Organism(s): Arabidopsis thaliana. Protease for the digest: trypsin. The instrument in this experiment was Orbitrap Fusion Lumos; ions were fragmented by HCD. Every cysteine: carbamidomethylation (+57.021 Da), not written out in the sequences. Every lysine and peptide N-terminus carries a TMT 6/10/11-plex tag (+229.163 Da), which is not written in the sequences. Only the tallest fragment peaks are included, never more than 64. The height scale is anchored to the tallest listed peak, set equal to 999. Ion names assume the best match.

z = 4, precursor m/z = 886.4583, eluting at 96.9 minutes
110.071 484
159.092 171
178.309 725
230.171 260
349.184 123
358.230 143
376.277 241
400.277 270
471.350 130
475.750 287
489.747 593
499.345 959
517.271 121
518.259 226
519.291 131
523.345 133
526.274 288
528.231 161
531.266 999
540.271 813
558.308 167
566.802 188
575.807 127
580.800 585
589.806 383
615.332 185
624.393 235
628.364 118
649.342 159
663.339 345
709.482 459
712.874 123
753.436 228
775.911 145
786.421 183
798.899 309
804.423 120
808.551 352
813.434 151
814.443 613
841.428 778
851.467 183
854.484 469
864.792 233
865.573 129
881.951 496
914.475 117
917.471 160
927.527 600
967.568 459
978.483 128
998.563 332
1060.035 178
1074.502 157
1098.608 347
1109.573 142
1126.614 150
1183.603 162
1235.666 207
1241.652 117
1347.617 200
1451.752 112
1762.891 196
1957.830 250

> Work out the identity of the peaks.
{"imm. H": 110.07, "intact tag": 230.17, "b1": 358.23, "y1": 376.28, "b7 2+": 489.75, "y2": 523.35, "int. PDVTD": 528.23, "b8-H2O 2+": 531.27, "b8 2+": 540.27, "b3": 558.31, "b9-H2O 2+": 580.80, "b9 2+": 589.81, "b4": 615.33, "y3": 624.39, "b10 2+": 663.34, "b11 2+": 712.87, "y4": 753.44, "y11 2+": 775.91, "b13 2+": 798.90, "a6": 813.43, "b6": 841.43, "y5": 854.48, "y13 2+": 881.95, "y14 2+": 917.47, "y6": 967.57, "b7": 978.48, "y17 2+": 1060.04, "y7": 1098.61, "y18 2+": 1109.57, "y8": 1235.67, "y10": 1451.75, "y13": 1762.89}

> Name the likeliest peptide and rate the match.
QAEGPEHTVFVGDLAPDVTDHMLTETFK
Match confidence: 0.99

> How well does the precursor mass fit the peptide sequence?
The error is +6.7 ppm, given a calculated m/z of 886.4524.